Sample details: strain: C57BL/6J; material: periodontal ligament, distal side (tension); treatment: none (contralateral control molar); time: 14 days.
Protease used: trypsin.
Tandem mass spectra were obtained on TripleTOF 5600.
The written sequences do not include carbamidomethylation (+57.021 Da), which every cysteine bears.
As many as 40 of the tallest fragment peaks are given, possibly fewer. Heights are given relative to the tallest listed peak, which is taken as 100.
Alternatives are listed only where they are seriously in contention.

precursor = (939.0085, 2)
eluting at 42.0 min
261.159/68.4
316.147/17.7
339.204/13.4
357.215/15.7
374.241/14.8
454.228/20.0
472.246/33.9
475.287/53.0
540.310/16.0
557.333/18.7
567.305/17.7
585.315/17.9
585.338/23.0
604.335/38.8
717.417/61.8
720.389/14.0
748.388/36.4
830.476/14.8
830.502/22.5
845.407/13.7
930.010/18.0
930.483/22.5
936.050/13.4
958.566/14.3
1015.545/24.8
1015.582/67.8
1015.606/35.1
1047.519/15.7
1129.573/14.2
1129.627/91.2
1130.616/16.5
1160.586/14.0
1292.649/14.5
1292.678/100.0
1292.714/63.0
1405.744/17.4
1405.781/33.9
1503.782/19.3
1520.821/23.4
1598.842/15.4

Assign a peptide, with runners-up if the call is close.
1. VGLSDLYNGQILETIGGK: high, 99%

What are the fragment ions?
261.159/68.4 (y3)
316.147/17.7 (?)
339.204/13.4 (b4-18)
357.215/15.7 (b4)
374.241/14.8 (y4)
454.228/20.0 (b5-18)
472.246/33.9 (b5)
475.287/53.0 (y5)
540.310/16.0 (?)
557.333/18.7 (a6)
567.305/17.7 (b6-18)
585.315/17.9 (b6)
585.338/23.0 (?)
604.335/38.8 (y6)
717.417/61.8 (y7)
720.389/14.0 (?)
748.388/36.4 (b7)
830.476/14.8 (?)
830.502/22.5 (y8)
845.407/13.7 (b8-17)
930.010/18.0 (p-18(2+))
930.483/22.5 (p-17(2+))
936.050/13.4 (?)
958.566/14.3 (y9)
1015.545/24.8 (?)
1015.582/67.8 (y10)
1015.606/35.1 (?)
1047.519/15.7 (b10)
1129.573/14.2 (?)
1129.627/91.2 (y11)
1130.616/16.5 (?)
1160.586/14.0 (b11)
1292.649/14.5 (?)
1292.678/100.0 (y12)
1292.714/63.0 (?)
1405.744/17.4 (?)
1405.781/33.9 (y13)
1503.782/19.3 (b14)
1520.821/23.4 (y14)
1598.842/15.4 (b15-18)

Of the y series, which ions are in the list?
y3, y4, y5, y6, y7, y8, y9, y10, y11, y12, y13 and y14.

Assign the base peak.
What appears at m/z 1292.678 is y12, namely the last 12 residues (YNGQILETIGGK), charge 1+.

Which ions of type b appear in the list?
b4, b5, b6, b7, b10, b11 and b14.

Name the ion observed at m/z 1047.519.
m/z 1047.519 = b10; the first 10 residues (VGLSDLYNGQ), charge 1+.